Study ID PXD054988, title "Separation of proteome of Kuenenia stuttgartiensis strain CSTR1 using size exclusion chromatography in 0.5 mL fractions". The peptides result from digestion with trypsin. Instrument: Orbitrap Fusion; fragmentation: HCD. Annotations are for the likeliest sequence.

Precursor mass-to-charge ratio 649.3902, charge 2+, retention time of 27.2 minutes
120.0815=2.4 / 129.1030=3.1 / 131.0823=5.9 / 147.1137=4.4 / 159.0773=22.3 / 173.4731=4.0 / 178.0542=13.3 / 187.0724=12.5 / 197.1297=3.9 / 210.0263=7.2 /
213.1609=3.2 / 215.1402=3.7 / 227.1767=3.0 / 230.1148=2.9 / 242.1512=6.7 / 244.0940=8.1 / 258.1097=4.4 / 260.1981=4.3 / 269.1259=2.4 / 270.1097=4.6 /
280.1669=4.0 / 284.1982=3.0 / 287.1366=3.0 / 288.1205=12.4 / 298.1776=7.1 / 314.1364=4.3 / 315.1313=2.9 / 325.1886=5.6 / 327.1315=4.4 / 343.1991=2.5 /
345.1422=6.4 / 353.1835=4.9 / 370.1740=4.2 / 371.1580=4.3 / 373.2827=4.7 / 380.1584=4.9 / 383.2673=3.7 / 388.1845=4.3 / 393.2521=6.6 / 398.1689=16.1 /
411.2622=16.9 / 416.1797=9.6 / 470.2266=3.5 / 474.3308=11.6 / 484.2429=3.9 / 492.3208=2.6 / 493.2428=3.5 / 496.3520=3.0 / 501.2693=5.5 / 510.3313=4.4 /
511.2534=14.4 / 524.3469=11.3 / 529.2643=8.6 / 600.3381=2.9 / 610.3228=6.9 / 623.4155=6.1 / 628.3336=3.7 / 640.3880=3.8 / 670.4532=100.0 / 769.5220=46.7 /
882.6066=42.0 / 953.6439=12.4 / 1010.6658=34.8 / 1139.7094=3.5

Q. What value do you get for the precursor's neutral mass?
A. Multiplying (m/z − 1.00728) by 2 gives a neutral mass of 1296.766 Da.

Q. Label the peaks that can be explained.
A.
147.1137 → y1 +K
260.1981 → y2 +I
373.2827 → y3 +L
474.3308 → y4 +T
670.4532 → y6 +PV
769.5220 → y7 +V
882.6066 → y8 +L
953.6439 → y9 +A
1010.6658 → y10 +G
1139.7094 → y11 +E
159.0773 → b2 +TG
288.1205 → b3 +E
345.1422 → b4 +G
416.1797 → b5 +A
529.2643 → b6 +L
628.3336 → b7 +V
129.1030 → y1-H2O
270.1097 → b3-H2O
327.1315 → b4-H2O
398.1689 → b5-H2O
511.2534 → b6-H2O
610.3228 → b7-H2O
131.0823 → a2
388.1845 → a5
501.2693 → a6
600.3381 → a7
640.3880 → p-H2O(2+)
187.0724 → internal-GE
197.1297 → internal-VP
213.1609 → internal-LV
215.1402 → internal-TL
227.1767 → internal-LI
242.1512 → internal-GAL
244.0940 → internal-GEG
258.1097 → internal-EGA
280.1669 → internal-PVT-H2O
284.1982 → internal-ALV
298.1776 → internal-PVT
315.1313 → internal-GEGA
411.2622 → internal-PVTL
524.3469 → internal-PVTLI

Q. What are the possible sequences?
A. TGEGALVPVTLIK, high

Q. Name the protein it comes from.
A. Large ribosomal subunit protein uL3 (rplC, A0A2C9CKH7, Kuenenia stuttgartiensis), residues 17 to 29.

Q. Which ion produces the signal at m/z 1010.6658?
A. Peak m/z 1010.6658 -> y10: the last 10 residues (GALVPVTLIK), charge 1+.

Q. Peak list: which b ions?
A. b2, b3, b4, b5, b6 and b7.

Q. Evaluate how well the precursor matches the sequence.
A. By calculation the m/z is 649.3899, which means an error of +0.4 ppm.